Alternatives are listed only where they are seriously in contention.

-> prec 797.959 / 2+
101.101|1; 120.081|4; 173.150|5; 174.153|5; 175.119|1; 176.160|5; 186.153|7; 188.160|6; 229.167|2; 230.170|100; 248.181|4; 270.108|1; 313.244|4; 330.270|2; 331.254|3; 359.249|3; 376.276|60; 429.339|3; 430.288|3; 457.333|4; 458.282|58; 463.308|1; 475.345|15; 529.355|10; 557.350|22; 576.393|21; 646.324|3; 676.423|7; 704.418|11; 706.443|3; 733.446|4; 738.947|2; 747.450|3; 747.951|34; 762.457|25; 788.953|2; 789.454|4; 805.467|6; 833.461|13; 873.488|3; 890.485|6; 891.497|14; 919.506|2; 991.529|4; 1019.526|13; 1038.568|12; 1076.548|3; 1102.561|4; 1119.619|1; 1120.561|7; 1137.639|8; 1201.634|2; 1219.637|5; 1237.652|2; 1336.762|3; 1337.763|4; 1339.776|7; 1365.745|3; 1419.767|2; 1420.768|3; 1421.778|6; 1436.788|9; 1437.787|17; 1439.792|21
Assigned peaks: 376.276 = y1, 475.345 = y2, 576.393 = y3, 762.457 = y5, 891.497 = y6, 1038.568 = y7, 1137.639 = y8, 458.282 = b1, 557.350 = b2, 704.418 = b3, 833.461 = b4, 890.485 = b5, 1019.526 = b6, 1219.637 = b8, 359.249 = y1-NH3, 457.333 = y2-H2O, 873.488 = y6-H2O, 1119.619 = y8-H2O, 1102.561 = b7-H2O, 1201.634 = b8-H2O, 430.288 = a1, 529.355 = a2, 676.423 = a3, 805.467 = a4, 991.529 = a6, 788.953 = precursor-H2O^2+, 120.081 = imm F, 230.170 = tag ion, 789.454 = precursor-H2O^2+ iso1
Proposed peptide: [TMT6plex]-K[Succinyl]VFEGETVK[TMT6plex]
Assignment confidence: fairly confident
Alternatives: none
Chemical formula: C67[13C]8H121N13[15N]2O22
Share of listed intensity explained: 70%
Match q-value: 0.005
Neutral mass: 1593.903 Da

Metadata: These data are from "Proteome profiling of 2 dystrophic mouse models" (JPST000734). Species sampled: Mus musculus. Proteins were proteolysed with trypsin. Instrument = Q Exactive; fragmentation = HCD.